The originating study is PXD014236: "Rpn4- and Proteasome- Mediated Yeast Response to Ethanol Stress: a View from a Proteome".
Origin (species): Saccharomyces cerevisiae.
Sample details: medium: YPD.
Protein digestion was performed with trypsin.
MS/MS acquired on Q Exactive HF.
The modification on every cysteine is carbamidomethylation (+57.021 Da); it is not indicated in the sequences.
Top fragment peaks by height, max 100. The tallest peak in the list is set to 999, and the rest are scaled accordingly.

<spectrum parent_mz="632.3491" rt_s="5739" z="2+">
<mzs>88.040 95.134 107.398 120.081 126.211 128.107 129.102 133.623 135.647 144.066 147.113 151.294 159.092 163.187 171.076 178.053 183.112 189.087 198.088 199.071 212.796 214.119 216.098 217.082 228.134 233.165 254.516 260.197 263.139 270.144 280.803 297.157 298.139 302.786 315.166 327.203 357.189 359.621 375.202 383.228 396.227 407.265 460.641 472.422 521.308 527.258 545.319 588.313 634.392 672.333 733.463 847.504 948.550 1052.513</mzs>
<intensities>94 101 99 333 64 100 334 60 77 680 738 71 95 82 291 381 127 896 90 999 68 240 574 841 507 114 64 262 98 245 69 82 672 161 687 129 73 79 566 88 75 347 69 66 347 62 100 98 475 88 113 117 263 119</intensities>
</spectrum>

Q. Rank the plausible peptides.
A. DTVTNVLNFIK - very high

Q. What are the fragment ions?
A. 88.040 a1, 120.081 F immonium, 129.102 y1-H2O, 147.113 y1, 189.087 a2, 198.088 internal TN-H2O, 199.071 b2-H2O, 214.119 internal NV, 216.098 internal TN, 217.082 b2, 228.134 internal LN, 260.197 y2, 297.157 internal VTN-H2O, 298.139 b3-H2O, 315.166 internal VTN, 327.203 internal NVL, 375.202 internal LNF, 407.265 y3, 521.308 y4, 634.392 y5, 733.463 y6, 847.504 y7, 948.550 y8

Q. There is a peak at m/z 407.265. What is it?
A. What appears at m/z 407.265 is y3, namely the last 3 residues (FIK), charge 1+.

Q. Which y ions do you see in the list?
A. y1, y2, y3, y4, y5, y6, y7 and y8.

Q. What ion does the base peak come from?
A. The peak at m/z 199.071 belongs to b2-H2O, i.e. the first 2 residues (DT), charge 1+ after loss of water.

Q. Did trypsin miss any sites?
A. The peptide contains none.